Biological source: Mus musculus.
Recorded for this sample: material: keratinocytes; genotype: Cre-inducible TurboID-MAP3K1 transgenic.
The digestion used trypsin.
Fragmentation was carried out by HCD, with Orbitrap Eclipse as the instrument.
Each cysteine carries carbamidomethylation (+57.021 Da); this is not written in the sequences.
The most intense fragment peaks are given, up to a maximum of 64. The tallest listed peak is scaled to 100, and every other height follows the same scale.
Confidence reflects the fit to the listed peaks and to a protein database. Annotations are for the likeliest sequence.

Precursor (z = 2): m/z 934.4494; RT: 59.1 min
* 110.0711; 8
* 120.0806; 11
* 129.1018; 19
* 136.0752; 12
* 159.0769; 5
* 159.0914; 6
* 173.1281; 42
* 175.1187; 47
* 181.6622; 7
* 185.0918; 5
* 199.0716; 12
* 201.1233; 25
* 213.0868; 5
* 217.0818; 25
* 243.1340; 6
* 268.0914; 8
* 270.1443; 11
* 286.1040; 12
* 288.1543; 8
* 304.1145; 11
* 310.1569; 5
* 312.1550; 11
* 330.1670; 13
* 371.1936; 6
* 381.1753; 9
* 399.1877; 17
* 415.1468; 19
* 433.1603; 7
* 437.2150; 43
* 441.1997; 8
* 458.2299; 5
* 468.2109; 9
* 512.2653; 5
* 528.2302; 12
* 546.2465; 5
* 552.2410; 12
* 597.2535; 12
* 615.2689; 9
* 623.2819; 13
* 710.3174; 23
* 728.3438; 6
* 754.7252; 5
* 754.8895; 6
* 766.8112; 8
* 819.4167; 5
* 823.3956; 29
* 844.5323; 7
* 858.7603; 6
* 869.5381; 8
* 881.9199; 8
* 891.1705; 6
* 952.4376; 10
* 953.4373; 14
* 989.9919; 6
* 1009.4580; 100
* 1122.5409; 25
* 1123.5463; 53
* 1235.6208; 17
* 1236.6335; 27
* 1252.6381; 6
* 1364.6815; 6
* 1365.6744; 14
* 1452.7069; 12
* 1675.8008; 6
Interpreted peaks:
* 175.1187 = y1
* 437.2150 = y3
* 552.2410 = y4
* 623.2819 = y5
* 710.3174 = y6
* 823.3956 = y7
* 952.4376 = y8
* 1009.4580 = y9
* 1122.5409 = y10
* 1235.6208 = y11
* 1364.6815 = y12
* 201.1233 = b2
* 288.1543 = b3
* 468.2109 = y8-NH3^2
* 881.9199 = y16-H2O^2
* 270.1443 = b3-H2O
* 399.1877 = b4-H2O
* 615.2689 = b6-H2O
* 728.3438 = b7-H2O
* 173.1281 = a2
* 159.0769 = int(SA)
* 199.0716 = int(SE-H2O)
* 217.0818 = int(SE)
* 243.1340 = int(EL)
* 286.1040 = int(SES-H2O)
* 304.1145 = int(SES)
* 312.1550 = int(LSE-H2O)
* 330.1670 = int(LSE)
* 120.0806 = Imm-F
Interpretation: SLSESELIGELSADFDR
Match confidence: firm
Not ruled out: n/a
Matched intensity: 62% | Bonds covered: 13 of 16 | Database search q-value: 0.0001 | Source protein: Calpastatin (Cast, P51125) | Precursor neutral mass: 1866.884 Da